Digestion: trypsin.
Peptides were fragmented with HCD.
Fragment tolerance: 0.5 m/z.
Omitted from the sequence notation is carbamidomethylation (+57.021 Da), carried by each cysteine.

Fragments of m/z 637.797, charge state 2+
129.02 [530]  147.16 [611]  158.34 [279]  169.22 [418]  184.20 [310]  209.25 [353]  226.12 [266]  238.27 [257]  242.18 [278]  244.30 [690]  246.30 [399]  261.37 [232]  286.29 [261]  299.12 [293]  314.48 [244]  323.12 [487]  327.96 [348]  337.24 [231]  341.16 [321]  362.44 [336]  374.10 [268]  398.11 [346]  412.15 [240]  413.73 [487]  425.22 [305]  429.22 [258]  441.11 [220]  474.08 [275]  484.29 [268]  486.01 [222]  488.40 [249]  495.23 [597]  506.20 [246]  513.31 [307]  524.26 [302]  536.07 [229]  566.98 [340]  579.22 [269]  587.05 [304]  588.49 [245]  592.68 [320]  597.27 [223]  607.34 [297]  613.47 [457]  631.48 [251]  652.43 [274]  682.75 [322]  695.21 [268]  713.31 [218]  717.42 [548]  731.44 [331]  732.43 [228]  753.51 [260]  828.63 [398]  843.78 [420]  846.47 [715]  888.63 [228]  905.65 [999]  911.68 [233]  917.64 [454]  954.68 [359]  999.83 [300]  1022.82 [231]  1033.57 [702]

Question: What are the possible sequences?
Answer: ENNAEENDLVK
How sure: 99%

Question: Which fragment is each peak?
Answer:
- 846.47: y7
- 244.30: b2
- 147.16: y1
- 717.42: y6
- 917.64: y8
- 246.30: y2
- 341.16: b3-NH3
- 226.12: b2-H2O
- 429.22: b4
- 588.49: y5
- 412.15: b4-NH3

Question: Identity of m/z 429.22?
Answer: That's b4 at m/z 429.22, in other words the first 4 residues (ENNA), charge 1+.

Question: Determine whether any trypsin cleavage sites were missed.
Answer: No missed sites.

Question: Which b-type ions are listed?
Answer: b2 and b4.